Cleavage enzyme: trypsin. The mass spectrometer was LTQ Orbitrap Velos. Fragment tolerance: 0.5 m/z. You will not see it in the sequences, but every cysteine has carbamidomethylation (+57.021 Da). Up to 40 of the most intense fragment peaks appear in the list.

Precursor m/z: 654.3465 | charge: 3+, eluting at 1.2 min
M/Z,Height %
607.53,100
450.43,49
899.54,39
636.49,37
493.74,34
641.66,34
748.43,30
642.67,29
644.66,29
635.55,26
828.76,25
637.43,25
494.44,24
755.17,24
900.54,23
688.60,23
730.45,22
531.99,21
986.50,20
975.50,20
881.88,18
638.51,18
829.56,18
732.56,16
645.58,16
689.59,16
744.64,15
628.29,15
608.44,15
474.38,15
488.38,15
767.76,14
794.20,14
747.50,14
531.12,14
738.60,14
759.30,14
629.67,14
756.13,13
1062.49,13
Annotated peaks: 450.43 is y8²⁺; 474.38 is y4; 488.38 is b9²⁺; 493.74 is y9²⁺; 531.99 is b10²⁺; 607.53 is y11²⁺; 730.45 is b7-H2O; 732.56 is y13²⁺; 744.64 is b14²⁺; 748.43 is b7; 794.20 is b15²⁺; 899.54 is y8; 900.54 is y8 M+1; 975.50 is b9; 986.50 is y9; 1062.49 is b10
Candidate: VVN[Deamidated]IASYQVSPNDVVSIR
Est. probability: 0.65
Could also be: VVNIASYQ[Deamidated]VSPNDVVSIR 0.15
The site of the modification is ambiguous.
Precursor neutral mass: 1960.018 Da